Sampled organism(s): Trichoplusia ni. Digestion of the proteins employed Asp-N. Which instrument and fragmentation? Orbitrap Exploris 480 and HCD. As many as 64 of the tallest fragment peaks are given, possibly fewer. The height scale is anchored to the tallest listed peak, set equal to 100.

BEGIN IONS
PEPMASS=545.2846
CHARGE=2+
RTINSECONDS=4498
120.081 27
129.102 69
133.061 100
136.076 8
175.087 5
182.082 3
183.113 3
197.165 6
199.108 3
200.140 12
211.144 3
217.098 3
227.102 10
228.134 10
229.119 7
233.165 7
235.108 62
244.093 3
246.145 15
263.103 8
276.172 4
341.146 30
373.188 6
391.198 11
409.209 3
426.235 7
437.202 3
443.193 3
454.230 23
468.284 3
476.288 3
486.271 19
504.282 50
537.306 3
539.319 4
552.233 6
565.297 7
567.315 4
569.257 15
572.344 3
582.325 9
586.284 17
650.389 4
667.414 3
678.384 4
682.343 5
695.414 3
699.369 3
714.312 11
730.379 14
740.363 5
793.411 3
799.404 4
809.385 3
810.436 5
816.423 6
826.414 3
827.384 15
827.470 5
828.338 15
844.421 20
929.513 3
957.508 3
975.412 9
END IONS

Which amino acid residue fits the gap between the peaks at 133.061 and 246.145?
The separation is 113.084, consistent with leucine or isoleucine (L/I) at residue mass 113.084.

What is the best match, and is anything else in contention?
{"DFKLPENLN": "near certain, 99%"}

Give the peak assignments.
[(133.061, "y1"), (235.108, "a2"), (504.282, "b4"), (341.146, "int(PEN)"), (120.081, "immonium F"), (454.230, "int(LPEN)"), (844.421, "b7"), (486.271, "b4-H2O"), (586.284, "y5"), (569.257, "y5-NH3"), (246.145, "y2"), (730.379, "b6"), (391.198, "b3"), (227.102, "int(PE)"), (228.134, "y2-H2O"), (263.103, "b2"), (229.119, "y2-NH3"), (373.188, "b3-H2O"), (816.423, "a7"), (810.436, "y7-NH3"), (827.470, "y7"), (682.343, "y6-NH3"), (276.172, "int(FK)"), (199.108, "int(PE-CO)"), (699.369, "y6"), (476.288, "a4"), (929.513, "a8"), (957.508, "b8"), (244.093, "int(EN)"), (468.284, "int(KLPE)"), (211.144, "int(LP)"), (826.414, "b7-H2O")]

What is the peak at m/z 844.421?
What appears at m/z 844.421 is b7, namely the first 7 residues (DFKLPEN), charge 1+.